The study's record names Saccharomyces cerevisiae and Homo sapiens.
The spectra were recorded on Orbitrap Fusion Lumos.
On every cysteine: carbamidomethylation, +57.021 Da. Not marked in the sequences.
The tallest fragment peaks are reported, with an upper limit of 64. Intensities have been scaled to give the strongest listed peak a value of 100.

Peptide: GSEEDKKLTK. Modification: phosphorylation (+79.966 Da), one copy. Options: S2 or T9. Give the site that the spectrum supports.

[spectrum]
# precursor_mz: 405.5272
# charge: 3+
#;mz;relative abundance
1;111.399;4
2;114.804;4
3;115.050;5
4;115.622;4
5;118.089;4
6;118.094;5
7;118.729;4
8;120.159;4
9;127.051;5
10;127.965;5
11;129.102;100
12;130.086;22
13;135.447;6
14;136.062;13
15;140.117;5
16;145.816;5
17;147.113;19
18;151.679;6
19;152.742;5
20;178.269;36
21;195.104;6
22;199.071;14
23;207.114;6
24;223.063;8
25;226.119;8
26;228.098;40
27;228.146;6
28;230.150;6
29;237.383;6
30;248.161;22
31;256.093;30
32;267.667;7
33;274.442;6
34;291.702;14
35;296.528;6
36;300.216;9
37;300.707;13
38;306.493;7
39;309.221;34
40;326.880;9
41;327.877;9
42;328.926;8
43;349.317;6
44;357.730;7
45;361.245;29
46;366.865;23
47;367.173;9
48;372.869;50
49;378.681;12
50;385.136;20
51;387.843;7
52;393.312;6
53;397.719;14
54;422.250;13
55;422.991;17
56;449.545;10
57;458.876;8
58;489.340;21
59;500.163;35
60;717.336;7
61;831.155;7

The assignment to S2 agrees with y2 at 248.161, y5++ at 309.221 and y3 at 361.245, while the assignment to T9 does not. The answer is S2, corresponding to GS[Phospho]EEDKKLTK.

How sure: 0.99
Fragment annotation: b2-H3PO4 at 127.051; y1-H2O at 129.102; y1-NH3 at 130.086; y1 at 147.113; y2-H2O at 230.150; y2 at 248.161; b3-H3PO4 at 256.093; y5-H2O++ at 300.216; y5-NH3++ at 300.707; y5++ at 309.221; y6-H2O++ at 357.730; y3 at 361.245; p-H3PO4+++ at 372.869; b7-H3PO4++ at 378.681; b4-H3PO4 at 385.136; y7-H2O++ at 422.250; y4 at 489.340; b5-H3PO4 at 500.163